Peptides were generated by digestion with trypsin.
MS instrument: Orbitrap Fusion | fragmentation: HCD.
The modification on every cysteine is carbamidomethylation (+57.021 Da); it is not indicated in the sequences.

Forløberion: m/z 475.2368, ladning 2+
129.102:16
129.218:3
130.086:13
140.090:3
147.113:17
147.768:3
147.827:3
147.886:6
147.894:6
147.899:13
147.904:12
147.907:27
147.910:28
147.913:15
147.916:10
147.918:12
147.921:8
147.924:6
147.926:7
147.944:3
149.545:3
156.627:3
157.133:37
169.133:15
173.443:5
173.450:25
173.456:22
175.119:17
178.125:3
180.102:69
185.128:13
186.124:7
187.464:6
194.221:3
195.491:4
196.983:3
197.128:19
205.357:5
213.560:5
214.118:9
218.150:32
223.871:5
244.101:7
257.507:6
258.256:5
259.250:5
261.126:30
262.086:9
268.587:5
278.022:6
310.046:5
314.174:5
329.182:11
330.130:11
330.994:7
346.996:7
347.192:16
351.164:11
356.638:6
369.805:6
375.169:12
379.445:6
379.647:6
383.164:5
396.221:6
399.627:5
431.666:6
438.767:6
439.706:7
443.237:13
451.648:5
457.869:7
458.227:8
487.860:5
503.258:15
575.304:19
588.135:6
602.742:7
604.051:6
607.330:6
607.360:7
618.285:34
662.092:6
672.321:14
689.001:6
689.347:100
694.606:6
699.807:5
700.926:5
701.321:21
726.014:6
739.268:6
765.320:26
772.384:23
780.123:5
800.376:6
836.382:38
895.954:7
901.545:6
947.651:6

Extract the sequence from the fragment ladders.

The precursor has m/z 475.2368 and charge 2+, which gives a neutral mass of 948.459 Da.

From the C-terminus, the y series, with water plus one proton (19.018) as its origin:
y1 147.113: +128.095 = K
y2 218.150: +71.037 = A
y3 347.192: +129.042 = E
y5 575.304: +228.112 = a gap that fits D + L/I, or E + V, or M + P (order open)
y6 689.347: +114.043 = N
y7 836.382: +147.035 = M(+15.99)
Intact peptide (MH+) less the final y ion: 113.08 = L/I

Take a proton (1.007) as the start and read the b series from the N-terminus:
b2 261.126: +260.119 = a gap that fits L/I + M(+15.99), or P + Y (order open)
b3 375.169: +114.043 = N

Partial sequence: LM(+15.99)N[228.112 Da]EAK. L is written for L/I.

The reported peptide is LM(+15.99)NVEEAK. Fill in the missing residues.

VE accounts for the 228.112 gap (calc. 228.111).
Whole peptide: calculated 948.459 Da, measured 948.459.

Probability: 0.99
Assigned peaks: 689.347 [y6]; 836.382 [y7]; 218.150 [y2]; 261.126 [b2]; 772.384 [y7-CH4SO]; 575.304 [y5]; 197.128 [b2-CH4SO]; 147.113 [y1]; 347.192 [y3]; 129.102 [y1-H2O]; 672.321 [y6-NH3]; 130.086 [y1-NH3]; 443.237 [prec-CH4SO(2+)]; 375.169 [b3]; 330.130 [internal EEA]; 329.182 [y3-H2O]; 458.227 [y4-H2O]